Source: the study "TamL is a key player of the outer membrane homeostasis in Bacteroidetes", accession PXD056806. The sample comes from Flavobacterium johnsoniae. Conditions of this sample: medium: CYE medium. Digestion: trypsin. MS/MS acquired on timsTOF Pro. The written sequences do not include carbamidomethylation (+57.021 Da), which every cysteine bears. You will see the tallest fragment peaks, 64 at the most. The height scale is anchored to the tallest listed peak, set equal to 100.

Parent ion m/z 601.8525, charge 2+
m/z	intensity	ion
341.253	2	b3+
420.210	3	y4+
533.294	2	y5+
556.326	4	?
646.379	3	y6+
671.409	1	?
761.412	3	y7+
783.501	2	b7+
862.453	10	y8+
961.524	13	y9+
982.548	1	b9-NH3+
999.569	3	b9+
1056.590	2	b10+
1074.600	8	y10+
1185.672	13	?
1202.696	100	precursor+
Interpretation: KLVTDLLSEGK 99%
PTMs: none
Monoisotopic mass: 1201.6918 Da
Precursor error: -1.1 ppm
Backbone bonds with an ion: 9 of 10
Precursor neutral mass: 1201.690 Da